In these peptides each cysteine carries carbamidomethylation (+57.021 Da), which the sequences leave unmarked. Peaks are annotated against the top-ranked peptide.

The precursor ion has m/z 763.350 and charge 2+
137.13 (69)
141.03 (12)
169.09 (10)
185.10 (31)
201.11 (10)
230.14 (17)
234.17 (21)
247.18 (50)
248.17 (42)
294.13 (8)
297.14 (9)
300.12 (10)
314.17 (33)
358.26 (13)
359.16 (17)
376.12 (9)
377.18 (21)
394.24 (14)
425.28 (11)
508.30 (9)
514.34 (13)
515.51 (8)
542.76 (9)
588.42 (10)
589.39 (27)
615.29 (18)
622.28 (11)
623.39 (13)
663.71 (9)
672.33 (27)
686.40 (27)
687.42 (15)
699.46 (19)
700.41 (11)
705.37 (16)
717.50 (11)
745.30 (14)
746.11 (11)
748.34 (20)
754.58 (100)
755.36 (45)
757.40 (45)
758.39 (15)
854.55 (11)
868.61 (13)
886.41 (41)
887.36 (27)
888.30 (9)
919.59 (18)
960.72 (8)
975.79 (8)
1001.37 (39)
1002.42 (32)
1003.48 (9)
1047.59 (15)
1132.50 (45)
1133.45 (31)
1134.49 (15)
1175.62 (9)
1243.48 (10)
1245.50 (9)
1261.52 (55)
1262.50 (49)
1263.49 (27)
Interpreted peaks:
* 185.10 = y1 +R(+10)
* 314.17 = y2 +E
* 514.34 = y4 +AE
* 615.29 = y5 +T
* 686.40 = y6 +A
* 757.40 = y7 +A
* 886.41 = y8 +E
* 1001.37 = y9 +D
* 1132.50 = y10 +M
* 1261.52 = y11 +E
* 699.46 = y12++ +K(+8)
* 394.24 = b3 +QK(+8)E
* 297.14 = y2-NH3
* 1243.48 = y11-H2O
* 247.18 = b2-H2O
* 376.12 = b3-H2O
* 377.18 = b3-NH3
* 508.30 = b4-NH3
* 622.28 = b5-H2O
* 754.58 = p-H2O++
* 687.42 = y6 isotope
* 758.39 = y7 isotope
* 887.36 = y8 isotope
* 1133.45 = y10 isotope
* 1262.50 = y11 isotope
Sequence: QK(+8)EMDEAATAEER(+10), probability 99%
Monoisotopic mass: 1524.6845 Da | Explained intensity: 53% | Species: Homo sapiens | Precursor neutral mass: 1524.685 Da

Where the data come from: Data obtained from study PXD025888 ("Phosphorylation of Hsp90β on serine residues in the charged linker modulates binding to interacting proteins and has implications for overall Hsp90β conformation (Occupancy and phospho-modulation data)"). Sample from Homo sapiens. Mass spectrometer: Orbitrap Fusion. The fragment scans are low resolution (about ±0.5 m/z).